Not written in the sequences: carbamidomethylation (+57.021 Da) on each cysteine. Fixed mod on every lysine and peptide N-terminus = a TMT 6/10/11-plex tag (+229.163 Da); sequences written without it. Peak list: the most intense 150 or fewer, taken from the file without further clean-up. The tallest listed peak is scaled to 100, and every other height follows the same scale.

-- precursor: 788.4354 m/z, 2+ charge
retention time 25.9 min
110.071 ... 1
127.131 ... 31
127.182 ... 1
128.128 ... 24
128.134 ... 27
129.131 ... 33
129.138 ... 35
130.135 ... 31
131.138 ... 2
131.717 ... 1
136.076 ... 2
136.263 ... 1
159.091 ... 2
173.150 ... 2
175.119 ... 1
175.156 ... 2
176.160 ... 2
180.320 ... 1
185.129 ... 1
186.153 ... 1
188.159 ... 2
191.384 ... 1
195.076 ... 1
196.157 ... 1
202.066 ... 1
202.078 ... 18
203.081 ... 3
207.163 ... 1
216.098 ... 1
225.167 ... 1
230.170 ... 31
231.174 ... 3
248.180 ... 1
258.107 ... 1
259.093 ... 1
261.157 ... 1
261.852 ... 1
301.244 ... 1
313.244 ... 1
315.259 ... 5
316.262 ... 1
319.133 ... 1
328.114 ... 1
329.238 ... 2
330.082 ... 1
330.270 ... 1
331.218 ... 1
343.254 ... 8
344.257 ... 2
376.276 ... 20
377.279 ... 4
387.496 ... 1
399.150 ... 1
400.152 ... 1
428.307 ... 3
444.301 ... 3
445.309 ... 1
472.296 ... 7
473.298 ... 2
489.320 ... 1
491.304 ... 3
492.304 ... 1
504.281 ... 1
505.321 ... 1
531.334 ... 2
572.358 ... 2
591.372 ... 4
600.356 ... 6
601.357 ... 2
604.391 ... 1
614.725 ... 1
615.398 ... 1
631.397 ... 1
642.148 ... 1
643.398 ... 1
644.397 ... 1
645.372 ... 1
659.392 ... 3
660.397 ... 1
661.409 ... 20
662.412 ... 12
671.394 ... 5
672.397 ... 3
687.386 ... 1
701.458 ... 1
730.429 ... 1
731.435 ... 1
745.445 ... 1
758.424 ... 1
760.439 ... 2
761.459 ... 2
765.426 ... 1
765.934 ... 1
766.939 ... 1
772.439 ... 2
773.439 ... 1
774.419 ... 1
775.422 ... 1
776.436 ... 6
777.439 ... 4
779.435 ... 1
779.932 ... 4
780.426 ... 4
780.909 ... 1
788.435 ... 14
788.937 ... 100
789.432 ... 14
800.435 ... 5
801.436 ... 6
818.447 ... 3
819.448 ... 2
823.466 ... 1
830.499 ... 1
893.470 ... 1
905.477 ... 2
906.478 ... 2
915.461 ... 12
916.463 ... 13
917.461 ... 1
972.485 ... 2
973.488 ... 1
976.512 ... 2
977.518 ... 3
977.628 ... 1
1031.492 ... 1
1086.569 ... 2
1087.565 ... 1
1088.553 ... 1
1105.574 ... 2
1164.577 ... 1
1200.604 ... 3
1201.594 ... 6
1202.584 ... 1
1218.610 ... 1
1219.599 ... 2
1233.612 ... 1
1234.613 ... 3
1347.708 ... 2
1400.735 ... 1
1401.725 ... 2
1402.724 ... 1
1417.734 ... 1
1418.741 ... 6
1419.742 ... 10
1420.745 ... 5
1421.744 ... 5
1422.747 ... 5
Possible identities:
- LEQAEN[+0.9840]GLDK (99%)
Elemental formula: C62[13C]8H116N14[15N]2O24 | Monoisotopic mass: 1574.8557 Da | Explained intensity: 59% | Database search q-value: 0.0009
Peak assignments: 127.13 reporter; 128.13 reporter; 128.13 reporter; 129.13 reporter; 129.14 reporter; 130.14 reporter; 131.14 reporter; 230.17 intact tag; 231.17 intact tag M+1; 258.11 int(EQ); 315.26 a1; 316.26 a1 M+1; 343.25 b1; 344.26 b1 M+1; 376.28 y1; 377.28 y1 M+1; 444.30 a2; 445.31 a2 M+1; 472.30 b2; 473.30 b2 M+1; 491.30 y2; 492.30 y2 M+1; 572.36 a3; 600.36 b3; 601.36 b3 M+1; 604.39 y3; 643.40 y4-H2O; 644.40 y4-H2O M+1; 661.41 y4; 662.41 y4 M+1; 671.39 b4; 672.40 b4 M+1; 758.42 y5-H2O; 772.44 a5; 773.44 a5 M+1; 776.44 y5; 777.44 y5 M+1; 779.44 parent-H2O++; 788.44 parent++; 800.44 b5; 905.48 y6; 906.48 y6 M+1; 915.46 b6; 916.46 b6 M+1; 917.46 b6 M+2; 972.49 b7; 973.49 b7 M+1; 976.51 y7; 1086.57 y8-H2O; 1087.57 y8-H2O M+1; 1200.60 b9; 1233.61 y9

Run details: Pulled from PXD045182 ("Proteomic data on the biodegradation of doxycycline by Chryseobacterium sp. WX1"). The sample material stems from Chryseobacterium sp. P567. Recorded for this sample: strain: WX1; material: cells; time: 24 h; medium: doxycycline degradation medium. Protein cleavage by trypsin. MS2 spectra: HCD, acquired on Orbitrap Exploris 480.